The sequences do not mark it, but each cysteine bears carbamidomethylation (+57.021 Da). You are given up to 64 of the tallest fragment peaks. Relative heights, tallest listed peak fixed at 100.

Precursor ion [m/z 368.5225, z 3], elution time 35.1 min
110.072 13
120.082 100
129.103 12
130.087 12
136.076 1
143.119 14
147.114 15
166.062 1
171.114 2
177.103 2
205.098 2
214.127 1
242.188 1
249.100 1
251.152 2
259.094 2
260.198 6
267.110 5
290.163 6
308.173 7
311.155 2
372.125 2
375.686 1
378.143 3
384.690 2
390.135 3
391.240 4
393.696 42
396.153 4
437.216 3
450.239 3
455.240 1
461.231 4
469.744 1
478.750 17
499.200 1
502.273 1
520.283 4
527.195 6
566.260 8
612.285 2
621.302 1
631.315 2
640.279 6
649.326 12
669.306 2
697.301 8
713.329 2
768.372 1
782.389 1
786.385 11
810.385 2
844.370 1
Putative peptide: FGIHEEMLK, probability 99%
Elemental formula: C50H78N12O14S
Theoretical neutral mass: 1102.5481 Da
Mass error: -2.2 ppm
Bonds covered: 8 of 8
Observed mass: 1102.546 Da
Residues whose order the peaks leave open: none
Explained peaks:
110.072 13 H immonium
120.082 100 F immonium
129.103 12 y1-H2O
130.087 12 y1-NH3
136.076 1 unassigned
143.119 14 int GI-CO
147.114 15 y1
166.062 1 unassigned
171.114 2 int GI
177.103 2 a2
205.098 2 b2
214.127 1 unassigned
242.188 1 y2-H2O
249.100 1 int HE-H2O
251.152 2 int IH
259.094 2 int EE
260.198 6 y2
267.110 5 int HE
290.163 6 unassigned
308.173 7 int GIH
311.155 2 unassigned
372.125 2 int EEM-H2O
375.686 1 unassigned
378.143 3 int HEE-H2O
384.690 2 y6-H2O²⁺
390.135 3 int EEM
391.240 4 y3
393.696 42 y6²⁺
396.153 4 int HEE
437.216 3 int GIHE
450.239 3 y7²⁺
455.240 1 b4
461.231 4 unassigned
469.744 1 y8-H2O²⁺
478.750 17 y8²⁺
499.200 1 unassigned
502.273 1 y4-H2O
520.283 4 y4
527.195 6 int HEEM
566.260 8 unassigned
612.285 2 unassigned
621.302 1 unassigned
631.315 2 y5-H2O
640.279 6 unassigned
649.326 12 y5
669.306 2 unassigned
697.301 8 unassigned
713.329 2 b6
768.372 1 y6-H2O
782.389 1 unassigned
786.385 11 y6
810.385 2 unassigned
844.370 1 b7

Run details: Species of origin: Homo sapiens. For these spectra the fragmentation method was HCD.